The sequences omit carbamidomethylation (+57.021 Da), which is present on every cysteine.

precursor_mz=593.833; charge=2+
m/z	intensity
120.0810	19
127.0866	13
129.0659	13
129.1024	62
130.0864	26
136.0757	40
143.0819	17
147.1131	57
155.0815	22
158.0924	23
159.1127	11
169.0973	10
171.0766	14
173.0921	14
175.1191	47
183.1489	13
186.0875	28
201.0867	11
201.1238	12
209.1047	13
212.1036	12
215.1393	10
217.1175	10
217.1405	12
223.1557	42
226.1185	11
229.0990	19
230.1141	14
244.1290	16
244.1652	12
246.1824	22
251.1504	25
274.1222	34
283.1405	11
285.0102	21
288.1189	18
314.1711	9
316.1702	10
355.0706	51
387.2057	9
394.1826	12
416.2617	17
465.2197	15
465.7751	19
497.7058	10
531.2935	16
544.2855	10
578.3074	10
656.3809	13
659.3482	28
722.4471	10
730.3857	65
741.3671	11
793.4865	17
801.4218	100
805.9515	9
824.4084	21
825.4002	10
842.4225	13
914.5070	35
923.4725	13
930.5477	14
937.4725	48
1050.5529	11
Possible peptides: {"NAAHALYTVVK": 0.99}
Modified residues: none | Elemental formula: C54H87N15O15 | Theoretical neutral mass: 1185.6506 Da | Intensity explained: 31% | Bond coverage: 9 of 10 | Stretches of unproven order: N1-A2
Identified fragments: {"129.1024": "y1-H2O", "130.0864": "y1-NH3", "136.0757": "immonium Y", "147.1131": "y1", "158.0924": "a2", "186.0875": "b2", "246.1824": "y2", "394.1826": "b4", "465.2197": "b5", "465.7751": "y8^2", "578.3074": "b6", "722.4471": "y6", "741.3671": "b7", "793.4865": "y7", "824.4084": "b8-H2O", "825.4002": "b8-NH3", "842.4225": "b8", "923.4725": "b9-H2O", "930.5477": "y8"}

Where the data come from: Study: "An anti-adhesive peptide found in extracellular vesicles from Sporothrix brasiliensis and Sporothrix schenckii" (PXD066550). Organism(s): Sporothrix sp. Proteins were cut into peptides with trypsin. MS instrument: Orbitrap Exploris 480 | fragmentation: HCD.